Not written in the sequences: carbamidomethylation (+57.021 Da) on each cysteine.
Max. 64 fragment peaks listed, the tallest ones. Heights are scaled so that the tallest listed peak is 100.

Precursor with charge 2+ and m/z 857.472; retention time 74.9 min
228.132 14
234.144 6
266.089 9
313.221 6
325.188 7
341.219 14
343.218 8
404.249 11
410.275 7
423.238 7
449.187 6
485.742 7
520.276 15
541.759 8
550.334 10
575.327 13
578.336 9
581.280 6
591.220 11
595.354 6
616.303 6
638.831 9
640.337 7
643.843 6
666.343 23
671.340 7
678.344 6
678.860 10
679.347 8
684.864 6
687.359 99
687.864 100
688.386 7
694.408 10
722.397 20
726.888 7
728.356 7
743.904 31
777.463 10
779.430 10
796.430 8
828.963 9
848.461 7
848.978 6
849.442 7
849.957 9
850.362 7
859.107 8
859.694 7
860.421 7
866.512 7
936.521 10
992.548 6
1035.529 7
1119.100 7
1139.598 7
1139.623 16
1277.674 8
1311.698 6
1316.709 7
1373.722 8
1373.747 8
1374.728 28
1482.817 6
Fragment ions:
228.13 b3
234.14 y2
313.22 a4
341.22 b4
404.25 y4
575.33 b6
638.83 y11(2+)
666.34 y6
678.86 y12-NH3(2+)
687.36 y12(2+)
687.86 y12(2+) 13C
722.40 b7
743.90 y13(2+)
779.43 y7
828.96 y15(2+)
848.46 precursor-H2O(2+)
992.55 y9
1139.60 y10
1373.72 y12
Likeliest peptide: GAVLPHFNVLFDGLSK
Probability: 0.99
Modified residues: none
Formula: C81H124N20O21
Neutral mass: 1712.929 Da
Order not fixed by the main ion series: A2-V3, N8-V9, F11-D12, G13-L14, S15-K16

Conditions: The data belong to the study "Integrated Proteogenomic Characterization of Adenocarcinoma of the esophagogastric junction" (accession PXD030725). The sample material stems from Homo sapiens. Sample details: material: esophagogastric junction tissue. Enzyme: trypsin. The peptides were measured on autoflex.